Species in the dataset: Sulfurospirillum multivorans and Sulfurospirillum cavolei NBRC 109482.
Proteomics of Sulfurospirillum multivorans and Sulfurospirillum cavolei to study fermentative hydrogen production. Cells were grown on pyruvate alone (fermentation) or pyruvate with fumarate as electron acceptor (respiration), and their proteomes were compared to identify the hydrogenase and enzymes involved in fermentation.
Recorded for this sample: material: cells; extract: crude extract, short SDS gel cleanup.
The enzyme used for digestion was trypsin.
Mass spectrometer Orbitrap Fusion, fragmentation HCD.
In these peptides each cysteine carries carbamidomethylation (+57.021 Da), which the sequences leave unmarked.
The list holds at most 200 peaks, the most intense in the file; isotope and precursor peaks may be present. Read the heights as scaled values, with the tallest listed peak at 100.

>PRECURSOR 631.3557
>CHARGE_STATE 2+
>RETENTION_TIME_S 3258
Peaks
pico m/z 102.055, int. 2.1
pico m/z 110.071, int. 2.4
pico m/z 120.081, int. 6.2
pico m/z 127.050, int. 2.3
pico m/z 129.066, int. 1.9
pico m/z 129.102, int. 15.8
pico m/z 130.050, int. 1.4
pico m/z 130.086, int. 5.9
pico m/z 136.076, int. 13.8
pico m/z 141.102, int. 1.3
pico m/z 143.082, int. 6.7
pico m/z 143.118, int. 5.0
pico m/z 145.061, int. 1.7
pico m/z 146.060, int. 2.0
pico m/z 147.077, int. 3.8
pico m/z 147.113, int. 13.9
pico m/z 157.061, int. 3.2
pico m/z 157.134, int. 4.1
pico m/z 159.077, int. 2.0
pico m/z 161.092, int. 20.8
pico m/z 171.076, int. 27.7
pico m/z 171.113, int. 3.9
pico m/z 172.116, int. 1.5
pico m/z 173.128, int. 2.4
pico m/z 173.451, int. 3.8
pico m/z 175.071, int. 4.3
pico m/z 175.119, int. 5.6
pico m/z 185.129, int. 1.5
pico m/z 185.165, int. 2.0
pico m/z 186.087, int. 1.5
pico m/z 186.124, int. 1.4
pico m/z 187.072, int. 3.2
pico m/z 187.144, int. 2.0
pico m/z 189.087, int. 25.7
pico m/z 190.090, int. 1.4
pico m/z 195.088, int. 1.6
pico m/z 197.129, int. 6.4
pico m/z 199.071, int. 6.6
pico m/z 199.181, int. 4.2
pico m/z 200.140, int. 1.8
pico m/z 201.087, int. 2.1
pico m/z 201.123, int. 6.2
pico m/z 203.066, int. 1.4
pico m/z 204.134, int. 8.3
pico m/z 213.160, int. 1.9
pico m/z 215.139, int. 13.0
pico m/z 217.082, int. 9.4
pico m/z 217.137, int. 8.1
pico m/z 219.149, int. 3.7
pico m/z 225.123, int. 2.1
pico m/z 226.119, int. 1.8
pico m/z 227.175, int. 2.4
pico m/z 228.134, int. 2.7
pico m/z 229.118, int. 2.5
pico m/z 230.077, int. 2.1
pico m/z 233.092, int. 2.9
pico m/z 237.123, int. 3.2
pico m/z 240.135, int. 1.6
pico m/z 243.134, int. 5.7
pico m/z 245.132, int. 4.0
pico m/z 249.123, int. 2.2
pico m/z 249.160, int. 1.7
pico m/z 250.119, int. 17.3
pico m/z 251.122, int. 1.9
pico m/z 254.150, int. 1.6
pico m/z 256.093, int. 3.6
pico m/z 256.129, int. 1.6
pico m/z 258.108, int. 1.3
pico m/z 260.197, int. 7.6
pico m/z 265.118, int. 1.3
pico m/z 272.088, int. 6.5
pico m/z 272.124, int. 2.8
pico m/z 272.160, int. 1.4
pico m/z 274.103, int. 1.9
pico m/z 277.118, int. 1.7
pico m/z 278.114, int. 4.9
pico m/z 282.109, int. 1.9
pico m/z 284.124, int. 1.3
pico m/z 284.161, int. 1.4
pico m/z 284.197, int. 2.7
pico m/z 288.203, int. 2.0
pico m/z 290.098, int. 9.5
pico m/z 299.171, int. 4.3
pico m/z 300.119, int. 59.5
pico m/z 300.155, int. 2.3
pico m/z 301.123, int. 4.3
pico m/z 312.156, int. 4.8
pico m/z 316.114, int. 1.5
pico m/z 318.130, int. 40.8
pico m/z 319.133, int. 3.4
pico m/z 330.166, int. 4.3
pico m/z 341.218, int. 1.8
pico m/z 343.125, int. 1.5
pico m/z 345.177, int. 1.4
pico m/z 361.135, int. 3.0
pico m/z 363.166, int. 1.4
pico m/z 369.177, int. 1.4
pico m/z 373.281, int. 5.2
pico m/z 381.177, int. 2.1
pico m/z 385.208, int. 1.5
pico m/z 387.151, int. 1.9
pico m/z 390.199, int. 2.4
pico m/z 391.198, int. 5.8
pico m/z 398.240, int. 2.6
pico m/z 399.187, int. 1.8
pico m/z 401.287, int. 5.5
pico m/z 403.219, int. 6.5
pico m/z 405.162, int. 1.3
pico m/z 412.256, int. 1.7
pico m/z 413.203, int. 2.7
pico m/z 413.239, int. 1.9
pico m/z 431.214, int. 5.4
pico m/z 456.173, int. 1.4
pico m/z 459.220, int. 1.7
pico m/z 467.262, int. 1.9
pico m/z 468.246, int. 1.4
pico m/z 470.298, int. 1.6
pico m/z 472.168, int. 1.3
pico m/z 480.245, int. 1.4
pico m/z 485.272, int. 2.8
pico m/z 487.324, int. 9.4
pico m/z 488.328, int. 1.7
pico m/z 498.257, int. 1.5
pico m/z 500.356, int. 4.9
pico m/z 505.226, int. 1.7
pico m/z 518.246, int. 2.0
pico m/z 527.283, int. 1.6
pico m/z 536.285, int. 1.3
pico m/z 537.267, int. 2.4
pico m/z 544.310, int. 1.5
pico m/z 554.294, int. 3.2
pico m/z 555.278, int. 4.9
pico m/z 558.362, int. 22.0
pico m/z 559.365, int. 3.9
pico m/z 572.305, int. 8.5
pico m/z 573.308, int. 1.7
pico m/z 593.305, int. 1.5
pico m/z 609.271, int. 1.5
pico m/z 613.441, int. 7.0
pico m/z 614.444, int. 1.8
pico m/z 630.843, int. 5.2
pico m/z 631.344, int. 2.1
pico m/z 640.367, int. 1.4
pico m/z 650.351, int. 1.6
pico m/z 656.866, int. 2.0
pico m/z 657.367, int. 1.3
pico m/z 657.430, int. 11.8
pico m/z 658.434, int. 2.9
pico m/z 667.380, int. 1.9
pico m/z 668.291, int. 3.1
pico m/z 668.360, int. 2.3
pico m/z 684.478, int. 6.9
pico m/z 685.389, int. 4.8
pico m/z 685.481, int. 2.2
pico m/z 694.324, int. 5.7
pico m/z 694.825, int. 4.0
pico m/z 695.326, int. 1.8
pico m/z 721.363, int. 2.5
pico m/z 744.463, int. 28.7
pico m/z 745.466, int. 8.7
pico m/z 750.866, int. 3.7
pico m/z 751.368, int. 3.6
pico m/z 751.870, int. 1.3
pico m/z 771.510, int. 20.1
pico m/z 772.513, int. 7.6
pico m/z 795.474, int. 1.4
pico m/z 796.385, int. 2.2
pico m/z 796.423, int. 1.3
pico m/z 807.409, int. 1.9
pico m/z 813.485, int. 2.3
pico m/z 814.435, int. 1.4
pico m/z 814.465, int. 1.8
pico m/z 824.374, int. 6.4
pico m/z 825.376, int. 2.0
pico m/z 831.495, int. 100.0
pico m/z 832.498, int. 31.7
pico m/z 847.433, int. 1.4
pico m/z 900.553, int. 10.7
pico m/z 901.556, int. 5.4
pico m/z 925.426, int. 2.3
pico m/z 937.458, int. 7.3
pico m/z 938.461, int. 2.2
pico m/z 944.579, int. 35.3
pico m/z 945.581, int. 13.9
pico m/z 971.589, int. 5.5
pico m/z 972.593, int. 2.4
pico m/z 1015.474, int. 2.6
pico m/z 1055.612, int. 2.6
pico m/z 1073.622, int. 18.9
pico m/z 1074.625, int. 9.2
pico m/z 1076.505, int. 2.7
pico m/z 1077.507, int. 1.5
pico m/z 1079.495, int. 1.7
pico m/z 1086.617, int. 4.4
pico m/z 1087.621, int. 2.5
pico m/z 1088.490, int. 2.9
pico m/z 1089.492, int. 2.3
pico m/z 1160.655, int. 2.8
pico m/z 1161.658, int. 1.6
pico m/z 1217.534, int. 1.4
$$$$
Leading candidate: TSEISSVANLIK
Confidence in the match: 0.99
Modified residues: none
Elemental formula: C54H96N14O20
Calculated monoisotopic mass: 1260.6925 Da
Error: +3.4 ppm
Explained intensity: 60%
Bonds covered: 11 of 11
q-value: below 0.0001
Organism: Sulfurospirillum multivorans
Precursor neutral mass: 1260.697 Da
Stretches of unproven order: none
Peak identities: 147.113 y1 +K | 260.197 y2 +I | 373.281 y3 +L | 487.324 y4 +N | 558.362 y5 +A | 657.430 y6 +V | 744.463 y7 +S | 831.495 y8 +S | 944.579 y9 +I | 1073.622 y10 +E | 1160.655 y11 +S | 189.087 b2 +TS | 318.130 b3 +E | 431.214 b4 +I | 518.246 b5 +S | 129.102 y1-H2O | 130.086 y1-NH3 | 470.298 y4-NH3 | 813.485 y8-H2O | 814.465 y8-NH3 | 1055.612 y10-H2O | 171.076 b2-H2O | 300.119 b3-H2O | 413.203 b4-H2O | 161.092 a2 | 403.219 a4 | 143.118 int(VA-CO) | 147.077 int(SS-CO) | 157.061 int(SS-H2O) | 171.113 int(VA) | 173.128 int(IS-CO) | 175.071 int(SS) | 186.087 int(AN) | 199.071 int(SE-H2O) | 199.181 int(LI-CO) | 200.140 int(NL-CO) | 201.123 int(IS) | 215.139 int(EI-CO) | 217.082 int(SE) | 225.123 int(EI-H2O) | 227.175 int(LI) | 228.134 int(NL) | 243.134 int(EI) | 299.171 int(ANL) | 312.156 int(SEI-H2O) | 330.166 int(SEI) | 341.218 int(NLI) | 345.177 int(SSVA) | 398.240 int(VANL) | 412.256 int(ANLI) | 102.055 immonium E | 190.090 b2 M+1 | 301.123 b3-H2O M+1 | 319.133 b3 M+1 | 488.328 y4 M+1 | 559.365 y5 M+1 | 658.434 y6 M+1 | 745.466 y7 M+1 | 832.498 y8 M+1 | 945.581 y9 M+1 | 1074.625 y10 M+1 | 1161.658 y11 M+1
Another precursor seems to contribute: NYLLGLEYEKYDADGK/3 at m/z 630.98, with 204.134 y2 | 278.114 b2 | 390.199 y4 | 391.198 b3 | 505.226 y5 | 668.291 y6 | 796.385 y7 | 925.426 y8 | 1088.490 y9 | 1217.534 y10